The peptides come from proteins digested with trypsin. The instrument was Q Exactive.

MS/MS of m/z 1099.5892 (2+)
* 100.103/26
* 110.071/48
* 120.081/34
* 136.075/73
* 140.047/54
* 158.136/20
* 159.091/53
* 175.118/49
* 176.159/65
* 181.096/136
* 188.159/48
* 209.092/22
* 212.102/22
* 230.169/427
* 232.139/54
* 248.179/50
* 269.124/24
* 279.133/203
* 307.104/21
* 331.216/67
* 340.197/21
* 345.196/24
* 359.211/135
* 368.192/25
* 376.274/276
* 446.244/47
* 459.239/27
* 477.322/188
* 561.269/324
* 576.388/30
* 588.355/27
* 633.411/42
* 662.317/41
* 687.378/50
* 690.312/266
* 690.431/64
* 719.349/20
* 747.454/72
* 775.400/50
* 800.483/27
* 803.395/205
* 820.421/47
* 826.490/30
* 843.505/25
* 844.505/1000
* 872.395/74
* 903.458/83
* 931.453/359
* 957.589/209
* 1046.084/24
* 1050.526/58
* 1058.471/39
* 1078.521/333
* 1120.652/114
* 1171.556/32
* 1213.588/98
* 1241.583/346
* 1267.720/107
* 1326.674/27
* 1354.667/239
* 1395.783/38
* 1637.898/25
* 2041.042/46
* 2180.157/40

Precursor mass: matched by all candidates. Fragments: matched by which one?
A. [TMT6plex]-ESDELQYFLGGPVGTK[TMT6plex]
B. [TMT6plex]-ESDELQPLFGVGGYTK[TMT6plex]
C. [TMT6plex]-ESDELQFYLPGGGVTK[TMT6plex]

Answer: C

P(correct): 99%
Peak identities: 376.274 y1 | 477.322 y2 | 576.388 y3 | 633.411 y4 | 690.431 y5 | 747.454 y6 | 844.505 y7 | 957.589 y8 | 1120.652 y9 | 1267.720 y10 | 1395.783 y11 | 1637.898 y13 | 359.211 b1 | 446.244 b2 | 561.269 b3 | 690.312 b4 | 803.395 b5 | 931.453 b6 | 1078.521 b7 | 1241.583 b8 | 1354.667 b9 | 826.490 y7-18 | 331.216 a1 | 662.317 a4 | 775.400 a5 | 903.458 a6 | 1050.526 a7 | 1213.588 a8 | 1326.674 a9 | 212.102 internal-PGG | 269.124 internal-PGGG | 368.192 internal-PGGGV | 120.081 imm. F | 136.075 imm. Y | 230.169 tag ion